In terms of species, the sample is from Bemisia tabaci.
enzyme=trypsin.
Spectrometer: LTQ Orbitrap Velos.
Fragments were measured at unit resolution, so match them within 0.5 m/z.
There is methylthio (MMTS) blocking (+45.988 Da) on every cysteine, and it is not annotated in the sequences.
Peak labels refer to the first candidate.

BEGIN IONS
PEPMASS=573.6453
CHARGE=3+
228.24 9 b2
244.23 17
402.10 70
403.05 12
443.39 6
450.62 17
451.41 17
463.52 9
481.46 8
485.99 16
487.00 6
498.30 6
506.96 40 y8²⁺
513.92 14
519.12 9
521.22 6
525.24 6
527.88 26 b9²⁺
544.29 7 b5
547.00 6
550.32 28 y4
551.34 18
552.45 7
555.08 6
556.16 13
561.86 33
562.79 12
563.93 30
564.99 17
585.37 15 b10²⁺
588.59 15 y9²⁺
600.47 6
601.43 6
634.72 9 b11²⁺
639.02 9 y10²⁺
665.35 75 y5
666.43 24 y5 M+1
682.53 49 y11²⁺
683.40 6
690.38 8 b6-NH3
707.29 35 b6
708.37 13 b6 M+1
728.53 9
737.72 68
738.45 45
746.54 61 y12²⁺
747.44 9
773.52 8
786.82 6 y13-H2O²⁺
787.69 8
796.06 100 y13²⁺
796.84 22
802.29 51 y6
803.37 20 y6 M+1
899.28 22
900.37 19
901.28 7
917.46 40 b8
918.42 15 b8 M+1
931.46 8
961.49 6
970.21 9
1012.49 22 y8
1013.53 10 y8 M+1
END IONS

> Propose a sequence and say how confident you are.
KVQSTYPLHDVYIR (0.99)